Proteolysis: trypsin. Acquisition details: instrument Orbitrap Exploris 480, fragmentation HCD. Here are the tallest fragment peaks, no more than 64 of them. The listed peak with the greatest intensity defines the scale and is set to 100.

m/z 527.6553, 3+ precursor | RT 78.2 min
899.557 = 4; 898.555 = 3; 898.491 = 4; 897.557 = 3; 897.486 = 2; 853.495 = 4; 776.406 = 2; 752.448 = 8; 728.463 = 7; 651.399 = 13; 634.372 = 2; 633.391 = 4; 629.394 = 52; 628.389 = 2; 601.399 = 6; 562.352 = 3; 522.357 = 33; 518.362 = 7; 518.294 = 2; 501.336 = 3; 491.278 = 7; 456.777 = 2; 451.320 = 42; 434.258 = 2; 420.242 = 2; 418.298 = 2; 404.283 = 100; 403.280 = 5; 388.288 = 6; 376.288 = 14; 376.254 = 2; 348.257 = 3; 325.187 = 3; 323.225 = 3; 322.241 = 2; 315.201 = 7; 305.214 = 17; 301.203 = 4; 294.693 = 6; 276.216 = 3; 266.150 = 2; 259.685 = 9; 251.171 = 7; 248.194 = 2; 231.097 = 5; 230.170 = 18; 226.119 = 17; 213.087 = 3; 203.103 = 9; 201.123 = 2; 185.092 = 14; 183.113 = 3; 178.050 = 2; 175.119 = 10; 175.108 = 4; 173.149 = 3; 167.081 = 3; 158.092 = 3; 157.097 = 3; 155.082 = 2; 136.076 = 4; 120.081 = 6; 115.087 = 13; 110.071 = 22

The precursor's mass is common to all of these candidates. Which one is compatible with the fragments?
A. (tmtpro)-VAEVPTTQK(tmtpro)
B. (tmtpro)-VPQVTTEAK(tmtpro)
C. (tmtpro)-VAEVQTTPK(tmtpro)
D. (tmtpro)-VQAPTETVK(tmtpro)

Candidate B: (tmtpro)-VPQVTTEAK(tmtpro).

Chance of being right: 0.99
Fragment ions:
- y1, 451.320
- y2, 522.357
- y3, 651.399
- y4, 752.448
- y5, 853.495
- b1, 404.283
- b2, 501.336
- b3, 629.394
- b4, 728.463
- y3-H2O, 633.391
- y3-NH3, 634.372
- a1, 376.288
- a3, 601.399
- int. TT-CO, 175.108
- int. VT-H2O, 183.113
- int. TT-H2O, 185.092
- int. VT, 201.123
- int. TT, 203.103
- int. TE-H2O, 213.087
- int. PQ, 226.119
- int. TE, 231.097
- int. PQV, 325.187
- whole tag, 305.214